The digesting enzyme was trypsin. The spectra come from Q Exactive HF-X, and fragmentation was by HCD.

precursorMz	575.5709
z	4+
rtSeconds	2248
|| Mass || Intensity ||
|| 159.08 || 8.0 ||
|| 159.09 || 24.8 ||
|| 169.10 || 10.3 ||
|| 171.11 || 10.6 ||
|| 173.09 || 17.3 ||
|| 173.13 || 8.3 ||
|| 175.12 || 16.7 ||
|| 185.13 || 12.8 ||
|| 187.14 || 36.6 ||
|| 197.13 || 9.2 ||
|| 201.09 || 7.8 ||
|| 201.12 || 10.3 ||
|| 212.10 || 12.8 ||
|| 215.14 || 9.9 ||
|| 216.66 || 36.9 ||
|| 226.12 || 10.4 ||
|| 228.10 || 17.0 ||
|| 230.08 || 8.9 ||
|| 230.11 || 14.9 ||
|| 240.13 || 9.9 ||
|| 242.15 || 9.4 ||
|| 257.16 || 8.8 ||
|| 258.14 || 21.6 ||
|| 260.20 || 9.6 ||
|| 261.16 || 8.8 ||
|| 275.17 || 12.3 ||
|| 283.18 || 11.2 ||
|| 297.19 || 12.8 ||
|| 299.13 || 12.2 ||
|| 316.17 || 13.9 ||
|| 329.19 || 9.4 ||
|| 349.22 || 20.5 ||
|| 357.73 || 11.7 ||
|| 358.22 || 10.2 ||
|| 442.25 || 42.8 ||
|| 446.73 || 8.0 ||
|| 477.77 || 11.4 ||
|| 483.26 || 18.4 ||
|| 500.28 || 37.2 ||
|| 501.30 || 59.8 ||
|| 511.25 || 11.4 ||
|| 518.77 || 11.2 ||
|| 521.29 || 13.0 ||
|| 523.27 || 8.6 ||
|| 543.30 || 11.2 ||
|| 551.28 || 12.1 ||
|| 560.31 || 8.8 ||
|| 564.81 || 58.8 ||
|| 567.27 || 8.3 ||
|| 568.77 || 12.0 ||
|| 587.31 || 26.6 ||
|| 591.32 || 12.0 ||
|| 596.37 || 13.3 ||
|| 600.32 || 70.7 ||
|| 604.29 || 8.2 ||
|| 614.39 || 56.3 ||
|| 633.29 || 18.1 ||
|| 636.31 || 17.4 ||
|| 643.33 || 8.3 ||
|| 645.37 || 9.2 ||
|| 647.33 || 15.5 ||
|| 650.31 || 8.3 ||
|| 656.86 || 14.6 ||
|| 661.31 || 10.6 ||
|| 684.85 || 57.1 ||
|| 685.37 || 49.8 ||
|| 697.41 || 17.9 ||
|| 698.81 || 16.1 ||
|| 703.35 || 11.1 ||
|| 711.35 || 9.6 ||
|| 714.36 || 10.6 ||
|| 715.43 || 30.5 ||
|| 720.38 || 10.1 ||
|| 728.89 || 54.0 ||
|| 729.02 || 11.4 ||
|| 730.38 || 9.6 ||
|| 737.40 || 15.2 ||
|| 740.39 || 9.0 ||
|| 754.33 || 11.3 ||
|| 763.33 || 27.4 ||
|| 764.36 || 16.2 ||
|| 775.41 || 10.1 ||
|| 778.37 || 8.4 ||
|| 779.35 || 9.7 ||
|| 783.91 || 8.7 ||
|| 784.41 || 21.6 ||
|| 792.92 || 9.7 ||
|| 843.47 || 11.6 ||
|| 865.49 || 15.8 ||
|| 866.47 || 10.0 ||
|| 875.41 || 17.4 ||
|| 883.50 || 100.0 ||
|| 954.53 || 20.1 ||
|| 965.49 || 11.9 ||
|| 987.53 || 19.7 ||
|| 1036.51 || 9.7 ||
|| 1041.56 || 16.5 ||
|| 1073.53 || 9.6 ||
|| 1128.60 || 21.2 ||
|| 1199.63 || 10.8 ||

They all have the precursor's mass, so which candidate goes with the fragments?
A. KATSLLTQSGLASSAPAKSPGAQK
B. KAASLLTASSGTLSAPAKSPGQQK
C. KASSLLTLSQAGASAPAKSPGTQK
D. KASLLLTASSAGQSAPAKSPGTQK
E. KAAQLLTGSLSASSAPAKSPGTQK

A = KATSLLTQSGLASSAPAKSPGAQK.

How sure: 0.99
Peak annotations: y9 883.50 | y13 2+ 600.32 | b5 501.30 | y12 2+ 564.81 | b6 614.39 | y16 2+ 728.89 | y15 2+ 685.37 | y9 2+ 442.25 | y5 500.28 | int. LT-CO 187.14 | b7 715.43 | y6 587.31 | b17-NH3 2+ 784.41 | y2-NH3 258.14 | y12 1128.60 | b7-H2O 2+ 349.22 | y10 954.53 | b10 987.53 | y5-NH3 483.26 | b7-H2O 697.41 | int. AT 173.09 | y11 1041.56 | y9-H2O 865.49 | int. TQ 230.11 | y14 2+ 656.86 | b6-H2O 596.37 | y11 2+ 521.29 | int. LA 185.13 | int. TQ-H2O 212.10 | int. PAK 297.19 | y2 275.17 | y13-H2O 2+ 591.32 | y10 2+ 477.77 | b3-H2O 283.18 | y13 1199.63 | int. GL 171.11 | int. PGA 226.12 | int. AP 169.10 | int. SL 201.12 | b7 2+ 358.22 | y16-NH3 2+ 720.38 | y9-NH3 866.47 | int. LT 215.14 | int. APA 240.13 | y17 2+ 792.92 | b5-H2O 2+ 242.15 | y3-NH3 329.19 | int. LT-H2O 197.13 | y2-H2O 257.16 | b17-H2O 2+ 783.91 | int. SL-CO 173.13 | int. AS 159.08